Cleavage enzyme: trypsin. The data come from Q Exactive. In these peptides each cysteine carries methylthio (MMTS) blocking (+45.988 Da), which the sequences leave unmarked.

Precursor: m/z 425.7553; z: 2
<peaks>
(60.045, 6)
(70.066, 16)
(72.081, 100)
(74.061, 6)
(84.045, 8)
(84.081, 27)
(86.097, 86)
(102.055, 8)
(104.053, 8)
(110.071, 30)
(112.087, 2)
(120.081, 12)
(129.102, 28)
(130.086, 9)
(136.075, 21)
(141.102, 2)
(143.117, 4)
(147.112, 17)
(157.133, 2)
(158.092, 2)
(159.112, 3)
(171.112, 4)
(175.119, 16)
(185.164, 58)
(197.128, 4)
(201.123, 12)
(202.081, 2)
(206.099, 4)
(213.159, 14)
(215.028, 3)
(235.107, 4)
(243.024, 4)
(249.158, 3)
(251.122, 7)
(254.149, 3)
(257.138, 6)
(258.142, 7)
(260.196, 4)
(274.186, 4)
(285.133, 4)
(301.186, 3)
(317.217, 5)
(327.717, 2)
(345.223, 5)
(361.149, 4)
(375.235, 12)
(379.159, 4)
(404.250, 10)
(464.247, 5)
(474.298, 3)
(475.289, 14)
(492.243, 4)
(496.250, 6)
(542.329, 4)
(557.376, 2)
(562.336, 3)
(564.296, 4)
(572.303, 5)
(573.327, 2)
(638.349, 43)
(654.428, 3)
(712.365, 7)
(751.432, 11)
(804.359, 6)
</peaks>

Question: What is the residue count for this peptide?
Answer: Residue count: 8.

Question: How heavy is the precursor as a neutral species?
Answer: M = (m/z − 1.00728) × 2 = 849.496 Da.

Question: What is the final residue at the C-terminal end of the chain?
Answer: Lysine, i.e. K.

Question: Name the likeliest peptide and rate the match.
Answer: VLYASGIK, 99%

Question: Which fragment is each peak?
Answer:
147.11,y1 +K
260.20,y2 +I
317.22,y3 +G
404.25,y4 +S
475.29,y5 +A
638.35,y6 +Y
751.43,y7 +L
213.16,b2 +VL
129.10,y1-H2O
130.09,y1-NH3
185.16,a2
143.12,GI-CO internal
171.11,GI internal
235.11,YA internal
258.14,SGI internal
379.16,YASG internal
60.05,immonium S
72.08,immonium V
84.08,immonium K-NH3
86.10,immonium L/I
136.08,immonium Y